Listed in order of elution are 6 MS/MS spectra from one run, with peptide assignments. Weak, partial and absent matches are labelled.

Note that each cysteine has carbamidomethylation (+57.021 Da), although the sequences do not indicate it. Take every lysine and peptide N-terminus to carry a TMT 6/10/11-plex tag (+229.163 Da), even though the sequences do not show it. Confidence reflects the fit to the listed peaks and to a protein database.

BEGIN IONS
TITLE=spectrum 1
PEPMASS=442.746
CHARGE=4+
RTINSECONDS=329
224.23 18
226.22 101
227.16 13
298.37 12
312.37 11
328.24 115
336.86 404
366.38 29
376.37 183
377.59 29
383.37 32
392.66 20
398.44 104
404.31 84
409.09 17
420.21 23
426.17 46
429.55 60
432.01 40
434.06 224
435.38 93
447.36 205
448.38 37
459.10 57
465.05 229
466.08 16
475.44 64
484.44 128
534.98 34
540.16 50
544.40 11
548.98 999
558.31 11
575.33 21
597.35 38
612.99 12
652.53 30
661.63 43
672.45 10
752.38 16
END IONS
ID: AAATPE(-18.01)SQEPQAK
Certainty: low
Alternative assignments: AAAT(-18.01)PESQEPQAK, very low; AAATPES(-18.01)QEPQAK, very low
Neutral mass: 1766.955 Da
Peaks accounted for (first sequence):
- 548.98: b9^2
- 336.86: y4^2
- 447.36: y2
- 376.37: y1
- 484.44: b8^2
- 475.44: b8-H2O^2
- 661.63: b11^2
- 597.35: b10^2
- 448.38: y2+i
- 652.53: b11-H2O^2
- 420.21: b7^2
- 575.33: y3
- 752.38: b6

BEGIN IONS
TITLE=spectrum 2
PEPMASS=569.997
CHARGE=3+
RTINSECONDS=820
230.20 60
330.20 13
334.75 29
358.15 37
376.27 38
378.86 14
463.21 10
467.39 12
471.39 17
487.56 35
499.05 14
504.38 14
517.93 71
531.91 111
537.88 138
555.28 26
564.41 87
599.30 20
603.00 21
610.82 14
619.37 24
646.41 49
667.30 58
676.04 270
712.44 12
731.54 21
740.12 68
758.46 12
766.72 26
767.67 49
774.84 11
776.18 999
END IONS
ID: QLQLAQEAAQK + a sodium ion in place of a proton (+21.982 Da) (site open)
Certainty: fairly high
Neutral mass: 1706.969 Da
Peaks accounted for:
- 676.04: y10^2
- 531.91: b7^2
- 564.41: prec-H2O^3
- 646.41: y4
- 376.27: y1
- 358.15: b1
- 555.28: y8^2
- 619.37: y9^2
- 603.00: b9^2

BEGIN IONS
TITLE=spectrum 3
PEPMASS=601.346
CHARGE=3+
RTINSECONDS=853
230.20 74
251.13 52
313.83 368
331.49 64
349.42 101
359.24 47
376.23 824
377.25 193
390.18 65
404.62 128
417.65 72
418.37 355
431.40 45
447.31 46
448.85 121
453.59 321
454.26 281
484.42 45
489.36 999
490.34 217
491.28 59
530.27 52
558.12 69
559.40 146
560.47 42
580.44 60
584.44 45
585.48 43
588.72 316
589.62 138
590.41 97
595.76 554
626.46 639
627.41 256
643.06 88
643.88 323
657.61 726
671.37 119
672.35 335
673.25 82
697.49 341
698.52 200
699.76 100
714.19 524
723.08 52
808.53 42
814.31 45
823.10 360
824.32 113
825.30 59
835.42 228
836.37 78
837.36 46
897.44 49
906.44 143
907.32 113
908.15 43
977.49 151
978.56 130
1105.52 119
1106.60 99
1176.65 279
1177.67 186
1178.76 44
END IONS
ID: EAQ(+0.98)LYAAQAHLK
Certainty: fairly high
PTMs: deamidation on Q3
Explained intensity: 70%
Backbone bonds with an ion: 9 of 11
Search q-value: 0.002
Neutral mass: 1801.016 Da
Stretches of unproven order: E1-Q3
Peaks accounted for:
- 489.36: y2
- 376.23: y1
- 657.61: b10^2
- 626.46: y3
- 714.19: b11^2
- 313.83: y3^2
- 418.37: b5^2
- 697.49: y4
- 672.35: b4
- 453.59: b6^2
- 588.72: b9^2
- 1176.65: b9
- 627.41: y3+i
- 835.42: b5
- 490.34: y2+i
- 698.52: y4+i
- 377.25: y1+i
- 1177.67: b9+i
- 977.49: b7
- 559.40: b3
- 906.44: b6
- 448.85: y6^2
- 1105.52: b8
- 349.42: y4^2
- 1106.60: b8+i
- 673.25: b4+i
- 836.37: b5+i
- 484.42: y7^2
- 808.53: y5-NH3
- 560.47: b3+i

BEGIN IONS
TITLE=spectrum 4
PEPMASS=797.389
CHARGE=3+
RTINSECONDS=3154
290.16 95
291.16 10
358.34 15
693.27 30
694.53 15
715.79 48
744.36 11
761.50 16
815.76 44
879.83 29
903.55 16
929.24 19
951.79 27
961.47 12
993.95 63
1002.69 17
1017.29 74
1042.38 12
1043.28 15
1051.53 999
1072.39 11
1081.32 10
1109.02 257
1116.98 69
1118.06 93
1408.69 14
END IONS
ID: QMGFPLIYVEAEQVEDDR and a sodium ion in place of a proton (+21.982 Da), position not fixed by the fragments
Certainty: low
Neutral mass: 2389.145 Da
Peaks accounted for:
- 1109.02: b17^2
- 290.16: y2
- 1017.29: y17^2
- 993.95: b15^2
- 715.79: b10^2
- 815.76: b12^2
- 693.27: b4
- 879.83: b13^2
- 951.79: y16^2
- 903.55: b6
- 961.47: y8

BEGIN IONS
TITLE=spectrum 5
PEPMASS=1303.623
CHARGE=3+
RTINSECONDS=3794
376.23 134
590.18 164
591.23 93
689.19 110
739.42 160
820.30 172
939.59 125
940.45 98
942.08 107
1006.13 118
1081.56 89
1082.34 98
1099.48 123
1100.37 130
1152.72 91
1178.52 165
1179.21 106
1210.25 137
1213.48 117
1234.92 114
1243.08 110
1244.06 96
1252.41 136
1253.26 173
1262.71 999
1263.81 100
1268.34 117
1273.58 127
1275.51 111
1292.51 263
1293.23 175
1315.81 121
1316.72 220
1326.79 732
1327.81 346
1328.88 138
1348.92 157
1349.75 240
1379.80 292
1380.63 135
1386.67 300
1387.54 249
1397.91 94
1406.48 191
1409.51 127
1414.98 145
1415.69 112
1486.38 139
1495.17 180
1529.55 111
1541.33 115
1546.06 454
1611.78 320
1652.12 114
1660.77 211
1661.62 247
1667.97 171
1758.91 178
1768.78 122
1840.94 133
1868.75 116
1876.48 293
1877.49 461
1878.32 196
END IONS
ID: SSWVMTCAYAPSGNFVACGGLDNICSIYSLK with a sodium ion in place of a proton (+21.982 Da); the site is not settled
Certainty: low
Neutral mass: 3907.847 Da
Peaks accounted for:
- 1326.79: y9
- 1327.81: y9+i
- 1386.67: b10
- 1292.51: b22^2
- 1387.54: b10+i
- 1660.77: y28^2
- 1495.17: y25^2
- 1253.26: y21-H2O^2
- 820.30: b5
- 590.18: b3
- 739.42: y4
- 1348.92: b23^2
- 1414.98: y24^2
- 376.23: y1
- 939.59: y6
- 1099.48: y7
- 1213.48: y20^2
- 1529.55: b26^2
- 689.19: b4
- 1081.56: b7 or y7-H2O

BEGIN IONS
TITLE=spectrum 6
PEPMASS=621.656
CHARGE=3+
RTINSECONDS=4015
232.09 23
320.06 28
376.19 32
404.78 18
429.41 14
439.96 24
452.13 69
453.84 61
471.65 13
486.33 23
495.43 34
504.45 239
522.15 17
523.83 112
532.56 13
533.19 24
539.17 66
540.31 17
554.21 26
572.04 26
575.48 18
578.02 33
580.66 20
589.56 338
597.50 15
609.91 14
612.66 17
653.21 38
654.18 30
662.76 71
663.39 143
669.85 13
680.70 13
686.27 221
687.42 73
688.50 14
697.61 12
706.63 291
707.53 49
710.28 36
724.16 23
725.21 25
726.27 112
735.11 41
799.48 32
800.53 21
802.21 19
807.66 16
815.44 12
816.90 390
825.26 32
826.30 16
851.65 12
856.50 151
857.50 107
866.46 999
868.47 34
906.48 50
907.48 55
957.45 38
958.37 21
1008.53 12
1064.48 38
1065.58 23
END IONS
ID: FFEGPVTGIFSGYVN
Certainty: fairly high
PTMs: only the fixed ones
Explained intensity: 55%
Backbone bonds with an ion: 9 of 14
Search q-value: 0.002
Neutral mass: 1861.946 Da
Stretches of unproven order: F1-E3, P5-V6, G12-Y13, V14-N15
Peaks accounted for:
- 816.90: b13^2
- 589.56: b9^2
- 706.63: b11^2
- 504.45: b7^2
- 686.27: y6
- 856.50: y8
- 726.27: b12-H2O^2 or b12-NH3^2
- 523.83: b8-H2O^2
- 857.50: y8+i
- 687.42: y6+i
- 662.76: b10^2
- 452.13: y4
- 539.17: y5
- 906.48: b6
- 653.21: b3
- 957.45: y9
- 1064.48: b8
- 710.28: b4
- 1065.58: b8+i
- 232.09: y2
- 958.37: y9+i
- 540.31: y5+i

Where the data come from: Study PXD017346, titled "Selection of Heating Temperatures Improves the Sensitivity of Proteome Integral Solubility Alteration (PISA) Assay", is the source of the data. The sample derives from Homo sapiens. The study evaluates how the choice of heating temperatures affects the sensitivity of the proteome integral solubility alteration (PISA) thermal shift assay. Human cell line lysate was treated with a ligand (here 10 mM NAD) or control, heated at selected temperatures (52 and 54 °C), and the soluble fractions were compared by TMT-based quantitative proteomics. The sample: material: cell line lysate. Proteins were proteolysed with trypsin. Which instrument and fragmentation? Orbitrap Fusion and CID. Fragment masses are of low resolution, good to about 0.5 m/z.